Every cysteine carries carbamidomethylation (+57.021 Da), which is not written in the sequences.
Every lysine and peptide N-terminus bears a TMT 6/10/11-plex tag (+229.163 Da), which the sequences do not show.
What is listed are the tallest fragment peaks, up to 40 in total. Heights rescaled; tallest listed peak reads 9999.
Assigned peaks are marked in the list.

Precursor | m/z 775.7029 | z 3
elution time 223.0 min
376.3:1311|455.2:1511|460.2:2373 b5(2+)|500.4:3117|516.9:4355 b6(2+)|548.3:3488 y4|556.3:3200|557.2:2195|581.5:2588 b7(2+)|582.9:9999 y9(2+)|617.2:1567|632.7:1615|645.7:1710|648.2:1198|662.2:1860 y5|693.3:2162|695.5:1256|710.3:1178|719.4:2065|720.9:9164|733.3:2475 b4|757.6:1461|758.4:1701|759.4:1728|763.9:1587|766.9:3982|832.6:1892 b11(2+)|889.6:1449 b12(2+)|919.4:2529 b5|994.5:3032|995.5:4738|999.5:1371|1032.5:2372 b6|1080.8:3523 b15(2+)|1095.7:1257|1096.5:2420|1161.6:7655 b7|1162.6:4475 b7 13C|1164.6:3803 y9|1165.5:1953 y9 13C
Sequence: NPEYWLEPEEFNPERF (fairly high)
Modified residues: only the fixed ones | Molecular formula: C106[13C]4H150N23[15N]O32 | Theoretical neutral mass: 2324.0953 Da | Intensity explained: 50% | Backbone bonds with an ion: 7 of 15 | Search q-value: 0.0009 | From protein: Cytochrome P450 3A18 (Cyp3a18, Q64581) | Peptide ends: one end was not made by the enzyme | Stretches of unproven order: N1-Y4, P8-F11, P13-R15

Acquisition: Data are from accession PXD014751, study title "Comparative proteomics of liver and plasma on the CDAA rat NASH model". Species sampled: Rattus norvegicus. Liver homogenised, or plasma depleted of six abundant proteins; SDS denaturation, TCEP/iodoacetamide, acetone precipitation, trypsin/LysC digest, TMT labelling, high-pH reversed-phase fractionation into 8 fractions; nanoLC C18 75 cm, Orbitrap Fusion Lumos SPS-MS3. The peptides come from proteins digested with trypsin. The measurements used Orbitrap Fusion Lumos as the mass spectrometer and CID for fragmentation. The fragment scans are low resolution (about ±0.5 m/z).